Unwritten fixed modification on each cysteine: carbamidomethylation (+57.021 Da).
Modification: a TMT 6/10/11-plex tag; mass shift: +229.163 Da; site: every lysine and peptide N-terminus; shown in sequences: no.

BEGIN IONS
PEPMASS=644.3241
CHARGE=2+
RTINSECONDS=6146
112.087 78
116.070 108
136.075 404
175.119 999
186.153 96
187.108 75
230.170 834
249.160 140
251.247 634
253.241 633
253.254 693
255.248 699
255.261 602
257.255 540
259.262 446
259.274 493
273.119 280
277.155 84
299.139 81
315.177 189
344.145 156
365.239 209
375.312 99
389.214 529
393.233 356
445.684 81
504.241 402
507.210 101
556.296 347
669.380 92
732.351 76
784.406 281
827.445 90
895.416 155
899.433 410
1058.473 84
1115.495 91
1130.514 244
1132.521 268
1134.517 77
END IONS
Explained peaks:
  175.119 y1 +R
  389.214 y3 +VD
  504.241 y4 +D
  732.351 y6 +LD
  895.416 y7 +Y
  393.233 b1 +Y
  556.296 b2 +Y
  669.380 b3 +L
  784.406 b4 +D
  899.433 b5 +D
  273.119 y2-NH3
  365.239 a1
  344.145 internal LDD
  507.210 internal YLDD
  112.087 imm. R-NH3
  136.075 imm. Y
  230.170 whole tag
Assignment: YYLDDVDR 99%
Modifications: only the fixed ones | Error: -0.7 ppm | Explained intensity: 47% | Species: Mytilus galloprovincialis | Precursor neutral mass: 1286.634 Da

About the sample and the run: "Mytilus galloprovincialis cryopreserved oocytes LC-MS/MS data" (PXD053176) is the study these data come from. Sample origin: Mytilus galloprovincialis. Recorded for this sample: material: oocytes; multiplexed conditions: seawater control, DMSO 1.5 M, ethylene glycol 1.5 M, each cryoprotectant with flash freezing or monitored slow freezing; fraction: 2. The sample was digested using trypsin. The instrument used was LTQ Orbitrap Elite.